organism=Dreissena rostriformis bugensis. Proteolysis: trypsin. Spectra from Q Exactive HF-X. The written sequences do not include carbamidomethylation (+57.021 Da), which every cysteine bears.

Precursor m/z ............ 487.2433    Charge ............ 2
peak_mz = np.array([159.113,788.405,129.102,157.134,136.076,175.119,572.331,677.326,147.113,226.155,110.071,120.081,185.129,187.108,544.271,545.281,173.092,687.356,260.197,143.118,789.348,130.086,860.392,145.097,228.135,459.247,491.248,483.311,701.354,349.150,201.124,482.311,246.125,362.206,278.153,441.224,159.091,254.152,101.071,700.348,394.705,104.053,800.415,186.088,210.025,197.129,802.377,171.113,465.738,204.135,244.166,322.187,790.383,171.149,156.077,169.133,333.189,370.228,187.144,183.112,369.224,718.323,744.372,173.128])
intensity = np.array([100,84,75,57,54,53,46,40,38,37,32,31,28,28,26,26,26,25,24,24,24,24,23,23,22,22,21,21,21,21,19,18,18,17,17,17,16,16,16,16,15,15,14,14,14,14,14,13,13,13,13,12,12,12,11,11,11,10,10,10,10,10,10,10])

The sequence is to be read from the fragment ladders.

Neutral precursor mass: 972.472 Da, from m/z 487.2433 at charge 2+.

From the C-terminus, the y series, with water plus one proton (19.018) as its origin:
y1 147.113: +128.095 = K
y2 278.153: +131.040 = M
y3 441.224: +163.071 = Y
y5 718.323: +277.099 = perhaps N + Y (order unknown)
y6 789.348: +71.025 = A
y7 860.392: +71.044 = A
Going from the last y ion to the whole peptide (MH+): 113.09 = L/I

Putting the steps together: LAA(277.099 Da)YMK. This is not a full sequence. Any L could be I.

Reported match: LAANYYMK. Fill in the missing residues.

- NY: calculated 277.106, observed 277.099
Its calculated mass is 972.474 Da, and the precursor gives 972.472.

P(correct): 0.98
Interpreted peaks:
y1-H2O: 129.102
a2: 157.134
imm(Y): 136.076
y1: 147.113
b2: 185.129
y6: 789.348
y1-NH3: 130.086
y7: 860.392
y2: 278.153
y3: 441.224
imm(M): 104.053
y5: 718.323